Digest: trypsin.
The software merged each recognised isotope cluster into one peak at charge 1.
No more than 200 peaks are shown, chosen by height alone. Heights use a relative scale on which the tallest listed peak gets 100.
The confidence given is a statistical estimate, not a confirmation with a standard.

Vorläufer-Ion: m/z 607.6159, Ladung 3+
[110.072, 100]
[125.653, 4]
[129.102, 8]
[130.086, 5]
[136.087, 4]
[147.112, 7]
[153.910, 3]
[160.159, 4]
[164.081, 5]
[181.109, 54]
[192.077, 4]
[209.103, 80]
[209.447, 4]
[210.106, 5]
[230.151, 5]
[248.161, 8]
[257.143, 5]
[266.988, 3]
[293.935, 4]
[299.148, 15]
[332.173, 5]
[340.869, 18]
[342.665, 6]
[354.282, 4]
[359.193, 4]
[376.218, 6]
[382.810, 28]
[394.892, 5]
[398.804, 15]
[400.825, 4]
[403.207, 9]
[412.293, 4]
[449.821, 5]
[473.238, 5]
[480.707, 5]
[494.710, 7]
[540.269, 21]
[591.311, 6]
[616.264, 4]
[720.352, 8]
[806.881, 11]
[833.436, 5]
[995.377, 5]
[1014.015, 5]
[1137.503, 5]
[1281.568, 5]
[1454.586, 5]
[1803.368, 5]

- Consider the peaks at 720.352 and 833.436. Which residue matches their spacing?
  Measured gap 113.084 versus residue mass 113.084: a match to leucine or isoleucine (L/I).

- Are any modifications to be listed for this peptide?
  Yes, list carbamidomethylation on C10.

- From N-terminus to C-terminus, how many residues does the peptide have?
  17 residues long.

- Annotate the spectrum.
  147.112	y1 +K
248.161	y2 +T
376.218	y3 +Q
591.311	y5 +TN
720.352	y6 +E
833.436	y7 +L
1137.503	y10 +SGC[+57.0215]
1281.568	y12 +GS
806.881	y15++ +PPH
209.103	b2 +HA
403.207	b4 +PP
540.269	b5 +H
299.148	b6++ +G
342.665	b7++ +S
494.710	b10++ +SGC[+57.0215]
129.102	y1-H2O
130.086	y1-NH3
230.151	y2-H2O
359.193	y3-NH3
473.238	y4-NH3
181.109	a2
332.173	int(PPH)
110.072	H immonium
210.106	b2 13C

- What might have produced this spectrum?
  - HAPPHGSSGC[+57.0215]LETNQTK - near certain

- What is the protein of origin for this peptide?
  Transcriptional adapter (LOC118275629, A0A9R0EPB2, Spodoptera frugiperda), residues 317 to 333.

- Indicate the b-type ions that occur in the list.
  b2, b4, b5, b6, b7 and b10.

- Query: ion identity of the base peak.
  The peak at m/z 110.072 comes from H immonium, that is, the immonium ion of histidine.